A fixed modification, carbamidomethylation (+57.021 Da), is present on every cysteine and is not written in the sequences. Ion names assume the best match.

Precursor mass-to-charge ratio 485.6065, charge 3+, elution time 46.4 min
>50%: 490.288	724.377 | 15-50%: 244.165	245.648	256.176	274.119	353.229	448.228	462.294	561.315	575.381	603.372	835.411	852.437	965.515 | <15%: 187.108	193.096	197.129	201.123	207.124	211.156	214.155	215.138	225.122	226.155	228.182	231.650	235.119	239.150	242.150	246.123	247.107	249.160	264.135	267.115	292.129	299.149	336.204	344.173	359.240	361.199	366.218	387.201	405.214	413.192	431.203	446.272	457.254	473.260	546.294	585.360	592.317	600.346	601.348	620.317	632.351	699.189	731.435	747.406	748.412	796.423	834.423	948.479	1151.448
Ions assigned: 361.199 -> y2, 448.228 -> y3, 561.315 -> y4, 724.377 -> y5, 852.437 -> y6, 965.515 -> y7, 256.176 -> b2, 353.229 -> b3, 490.288 -> b4, 245.648 -> b4++, 603.372 -> b5, 731.435 -> b6, 366.218 -> b6++, 344.173 -> y2-NH3, 431.203 -> y3-NH3, 834.423 -> y6-H2O, 835.411 -> y6-NH3, 239.150 -> b2-NH3, 336.204 -> b3-NH3, 473.260 -> b4-NH3, 585.360 -> b5-H2O, 228.182 -> a2, 462.294 -> a4, 575.381 -> a5, 197.129 -> internal VP, 201.123 -> internal LS, 207.124 -> internal PH-CO, 214.155 -> internal LQ-CO, 235.119 -> internal PH, 242.150 -> internal LQ, 246.123 -> internal SW-CO, 264.135 -> internal QY-CO, 274.119 -> internal SW, 292.129 -> internal QY, 387.201 -> internal LSW, 405.214 -> internal LQY
Likeliest peptide: RVPHLQYLSWR [0.99]
Theoretical neutral mass: 1453.7943 Da
Explained intensity: 79%
Source protein: Adenylate kinase (LMXM_13_1350, E9APF9)
Precursor neutral mass: 1453.798 Da
Order taken from the database: R1-V2, W10-R11

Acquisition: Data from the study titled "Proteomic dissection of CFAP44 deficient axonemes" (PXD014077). Organism(s): Leishmania mexicana MHOM/GT/2001/U1103. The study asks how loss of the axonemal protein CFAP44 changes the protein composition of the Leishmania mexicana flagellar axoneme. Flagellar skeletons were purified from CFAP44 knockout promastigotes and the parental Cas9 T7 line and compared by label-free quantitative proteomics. Sample details: strain: MHOM/GT/2001/U1103 Cas9 T7; material: flagellar skeletons (axonemes) of promastigotes; genotype: parental (Cas9 T7); extract: detergent- and salt-insoluble flagellar skeleton fraction. The protease here was trypsin. Precursors were fragmented using HCD; instrument: Q Exactive.